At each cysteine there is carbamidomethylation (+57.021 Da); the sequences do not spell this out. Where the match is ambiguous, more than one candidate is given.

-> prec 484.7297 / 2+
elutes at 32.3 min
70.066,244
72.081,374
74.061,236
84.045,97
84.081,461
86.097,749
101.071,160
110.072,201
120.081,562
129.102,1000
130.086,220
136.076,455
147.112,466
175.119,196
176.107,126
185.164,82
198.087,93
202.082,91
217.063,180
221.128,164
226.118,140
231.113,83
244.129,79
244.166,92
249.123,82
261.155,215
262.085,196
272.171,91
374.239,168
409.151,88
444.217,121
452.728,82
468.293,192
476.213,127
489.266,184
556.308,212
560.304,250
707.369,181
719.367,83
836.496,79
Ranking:
  M[+15.9949]NFADLNK | 0.99
Mods: oxidation on M1
Elemental formula: C41H65N11O14S
Monoisotopic mass: 967.4433 Da
Explained intensity: 58%
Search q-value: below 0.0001
Measured neutral mass: 967.445 Da
Residues the ladder does not order: M1-N2
Fragment annotation: 129.102 -> y1-H2O, 86.097 -> immonium L/I, 120.081 -> immonium F, 147.112 -> y1, 84.081 -> immonium K-NH3, 560.304 -> y5, 130.086 -> y1-NH3, 261.155 -> y2, 262.085 -> b2, 489.266 -> y4, 707.369 -> y6, 374.239 -> y3, 476.213 -> precursor-NH3^2+, 198.087 -> b2-CH4SO, 409.151 -> b3, 452.728 -> precursor-CH4SO^2+, 244.129 -> y2-NH3

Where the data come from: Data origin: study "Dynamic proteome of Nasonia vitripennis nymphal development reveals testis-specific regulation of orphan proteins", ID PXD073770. The sample was obtained from Nasonia vitripennis. Protease: trypsin. Spectra were acquired on Q Exactive HF.